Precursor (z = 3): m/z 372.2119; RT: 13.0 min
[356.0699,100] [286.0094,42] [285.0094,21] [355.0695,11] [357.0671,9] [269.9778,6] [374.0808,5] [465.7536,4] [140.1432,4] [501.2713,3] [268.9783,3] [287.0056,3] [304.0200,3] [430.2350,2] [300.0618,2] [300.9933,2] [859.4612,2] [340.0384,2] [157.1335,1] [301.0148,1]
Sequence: IAAGSK(lac)RPDK
Conf.: 0.35
Next best: IAAGSKRPDK(lac), probability 0.05; another sequence or form, probability 0.60
Neutral mass: 1113.614 Da
Peak annotations, taking the likeliest candidate: 859.4612 (y7), 430.2350 (y7++), 465.7536 (y8++), 501.2713 (y9++), 157.1335 (a2)

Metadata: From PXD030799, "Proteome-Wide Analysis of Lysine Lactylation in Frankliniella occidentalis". Species: Frankliniella sp. BIOUG14947-G11. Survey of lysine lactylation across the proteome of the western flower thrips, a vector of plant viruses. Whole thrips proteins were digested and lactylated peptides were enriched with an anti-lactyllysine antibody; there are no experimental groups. Recorded for this sample: material: whole insect; extract: anti-lactyllysine immunoaffinity enrichment. Enzyme: trypsin. Mass spectrometer Q Exactive HF, fragmentation HCD.